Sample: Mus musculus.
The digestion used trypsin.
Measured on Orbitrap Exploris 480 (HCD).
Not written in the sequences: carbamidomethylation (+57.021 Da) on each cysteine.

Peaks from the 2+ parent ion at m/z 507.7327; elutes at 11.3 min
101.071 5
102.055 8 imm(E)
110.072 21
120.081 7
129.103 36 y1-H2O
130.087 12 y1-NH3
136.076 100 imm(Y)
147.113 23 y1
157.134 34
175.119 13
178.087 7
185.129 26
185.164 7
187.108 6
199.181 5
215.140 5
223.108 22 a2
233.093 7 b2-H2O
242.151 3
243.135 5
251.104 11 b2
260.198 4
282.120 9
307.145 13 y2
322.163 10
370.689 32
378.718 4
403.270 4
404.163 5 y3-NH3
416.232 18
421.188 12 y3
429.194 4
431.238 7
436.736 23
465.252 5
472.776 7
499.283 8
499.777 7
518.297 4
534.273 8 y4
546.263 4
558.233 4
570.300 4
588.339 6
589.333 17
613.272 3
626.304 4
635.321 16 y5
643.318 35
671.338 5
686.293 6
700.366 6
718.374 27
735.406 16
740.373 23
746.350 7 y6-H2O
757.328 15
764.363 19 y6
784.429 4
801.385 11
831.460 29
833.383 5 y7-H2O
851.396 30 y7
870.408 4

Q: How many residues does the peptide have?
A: 8 residues in total.

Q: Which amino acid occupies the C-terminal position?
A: Lysine (K).

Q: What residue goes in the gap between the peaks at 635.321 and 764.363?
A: The step is 129.042; glutamate (E) has residue mass 129.043 and matches it.

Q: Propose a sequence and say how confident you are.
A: YSETLNCK - 0.99
Likely also present: ALLEADKQK, charge 2, m/z 508.30; its peaks: b2 185.129, y3 403.270, y4 518.297, y5 589.333, y6 718.374, y7 831.460